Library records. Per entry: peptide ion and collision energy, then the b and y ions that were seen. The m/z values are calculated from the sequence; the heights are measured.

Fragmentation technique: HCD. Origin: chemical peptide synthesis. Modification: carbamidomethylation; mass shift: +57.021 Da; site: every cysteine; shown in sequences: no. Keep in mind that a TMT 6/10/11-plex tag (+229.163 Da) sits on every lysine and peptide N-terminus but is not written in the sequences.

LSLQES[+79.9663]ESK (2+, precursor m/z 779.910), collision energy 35
```text
343.254: 100 <b1>,
376.276: 89 <y1>,
430.286: 84 <b2>,
463.308: 57 <y2>,
543.370: 51 <b3>,
592.350: 30 <y3>,
671.429: 56 <b4>,
800.472: 26 <b5>
```

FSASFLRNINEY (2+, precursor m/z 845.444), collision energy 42
```text
182.081: 7 <y1>,
377.239: 46 <b1>,
464.271: 37 <b2>,
519.800: 18 <b7 2+>,
535.308: 38 <b3>,
576.822: 8 <b8 2+>,
622.340: 99 <b4>,
690.385: 9 <b10 2+>,
754.907: 4 <b11 2+>,
769.408: 100 <b5>,
808.395: 10 <y6>,
882.492: 49 <b6>,
921.479: 7 <y7>,
1068.547: 7 <y8>,
1155.579: 9 <y9>,
1226.616: 13 <y10>,
1313.648: 23 <y11>
```

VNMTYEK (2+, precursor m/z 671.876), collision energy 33
```text
329.239: 96 <b1>,
376.276: 100 <y1>,
443.282: 50 <b2>,
505.318: 39 <y2>,
574.322: 37 <b3>,
668.382: 46 <y3>,
675.370: 40 <b4>,
769.429: 50 <y4>,
838.433: 29 <b5>,
900.470: 32 <y5>,
967.476: 35 <b6>,
1014.513: 97 <y6>
```

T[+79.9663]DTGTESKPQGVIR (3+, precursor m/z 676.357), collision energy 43
```text
175.119: 100 <y1>,
288.203: 13 <y2>,
335.206: 2 <y6 2+>,
387.271: 4 <y3>,
411.184: 6 <b1>,
444.293: 19 <y4>,
513.835: 9 <y7 2+>,
526.211: 8 <b2>,
557.351: 28 <y8 2+>,
572.352: 7 <y5>,
621.872: 11 <y9 2+>,
669.404: 70 <y6>,
672.396: 4 <y10 2+>,
684.280: 2 <b4>,
700.907: 12 <y11 2+>,
751.430: 27 <y12 2+>,
808.944: 8 <y13 2+>,
1113.694: 7 <y8>,
1400.806: 2 <y11>
```

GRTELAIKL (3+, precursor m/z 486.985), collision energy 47
```text
132.102: 8 <y1>,
222.150: 29 <b2 2+>,
272.674: 10 <b3 2+>,
287.192: 18 <b1>,
337.195: 100 <b4 2+>,
393.737: 35 <b5 2+>,
429.256: 45 <b6 2+>,
443.293: 9 <b2>,
485.798: 8 <b7 2+>,
489.360: 94 <y2>,
544.340: 4 <b3>,
602.444: 24 <y3>,
673.383: 20 <b4>,
673.481: 20 <y4>,
786.467: 17 <b5>,
857.504: 28 <b6>,
915.608: 1 <y6>,
970.588: 9 <b7>
```

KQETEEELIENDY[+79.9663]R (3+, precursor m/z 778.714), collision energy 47
```text
175.119: 30 <y1>,
294.218: 6 <b1 2+>,
358.247: 8 <b2 2+>,
418.149: 100 <y2>,
422.768: 20 <b3 2+>,
473.292: 12 <b4 2+>,
533.176: 6 <y3>,
537.813: 29 <b5 2+>,
587.428: 7 <b1>,
602.335: 40 <b6 2+>,
647.219: 10 <y4>,
666.856: 38 <b7 2+>,
715.487: 2 <b2>,
723.398: 5 <b8 2+>,
776.261: 4 <y5>,
844.529: 3 <b3>,
889.345: 4 <y6>,
1002.429: 3 <y7>,
1074.620: 3 <b5>,
1203.662: 4 <b6>,
1332.705: 3 <b7>
```

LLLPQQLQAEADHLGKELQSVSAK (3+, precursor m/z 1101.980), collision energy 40
```text
343.254: 73 <b1>,
376.276: 28 <y1>,
447.313: 9 <y2>,
456.338: 100 <b2>,
534.345: 20 <y3>,
569.422: 63 <b3>,
633.413: 5 <y4>,
720.445: 14 <y5>,
752.959: 8 <y10 2+>,
794.534: 8 <b5>,
848.504: 9 <y6>,
878.030: 16 <y12 2+>,
922.592: 10 <b6>,
961.588: 9 <y7>,
1090.631: 7 <y8>,
1191.673: 4 <y18 2+>,
1368.258: 7 <y21 2+>,
1504.910: 9 <y10>,
1617.994: 4 <y11>
```

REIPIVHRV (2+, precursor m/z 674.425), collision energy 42
```text
274.187: 28 <y2>,
363.229: 41 <b4 2+>,
386.271: 62 <b1>,
411.246: 50 <y3>,
419.771: 57 <b5 2+>,
469.305: 48 <b6 2+>,
515.314: 43 <b2>,
537.835: 79 <b7 2+>,
628.398: 37 <b3>,
720.452: 74 <y6>,
833.536: 35 <y7>,
838.535: 97 <b5>,
937.603: 100 <b6>,
962.578: 44 <y8>,
1074.662: 59 <b7>
```

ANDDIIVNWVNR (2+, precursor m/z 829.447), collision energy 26
```text
175.119: 32 <y1>,
289.162: 5 <y2>,
301.207: 26 <b1>,
388.230: 7 <y3>,
415.250: 10 <b2>,
530.277: 98 <b3>,
574.310: 10 <y4>,
645.304: 100 <b4>,
688.353: 15 <y5>,
758.388: 26 <b5>,
787.421: 15 <y6>,
871.472: 34 <b6>,
900.505: 20 <y7>,
970.541: 32 <b7>,
1013.589: 78 <y8>,
1084.584: 35 <b8>,
1128.616: 87 <y9>,
1243.643: 12 <y10>,
1270.663: 13 <b9>,
1357.686: 26 <y11>,
1369.731: 12 <b10>
```

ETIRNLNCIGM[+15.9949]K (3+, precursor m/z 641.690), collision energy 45
```text
359.213: 67 <b1>,
365.226: 35 <b4 2+>,
376.276: 100 <y1>,
422.248: 18 <b5 2+>,
460.260: 79 <b2>,
478.790: 6 <b6 2+>,
535.811: 32 <b7 2+>,
573.345: 56 <b3>,
580.333: 11 <y3>,
615.827: 30 <b8 2+>,
672.369: 11 <b9 2+>,
700.880: 15 <b10 2+>,
843.489: 14 <b5>,
956.573: 11 <b6>,
1070.616: 20 <b7>,
1230.646: 8 <b8>,
1343.730: 14 <b9>,
1400.752: 6 <b10>
```

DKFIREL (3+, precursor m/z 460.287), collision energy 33
```text
132.102: 18 <y1>,
345.197: 25 <b1>,
351.731: 33 <b2 2+>,
417.246: 12 <y3>,
425.265: 100 <b3 2+>,
481.807: 70 <b4 2+>,
517.832: 48 <y6 2+>,
530.330: 7 <y4>,
677.398: 8 <y5>
```

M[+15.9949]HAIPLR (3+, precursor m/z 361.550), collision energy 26
```text
175.119: 18 <y1>,
193.132: 10 <y3 2+>,
257.636: 55 <b2 2+>,
288.203: 4 <y2>,
293.154: 47 <b3 2+>,
349.696: 5 <b4 2+>,
377.206: 4 <b1>,
385.256: 100 <y3>,
498.340: 23 <y4>,
514.265: 24 <b2>,
569.377: 13 <y5>,
585.302: 13 <b3>,
698.386: 2 <b4>
```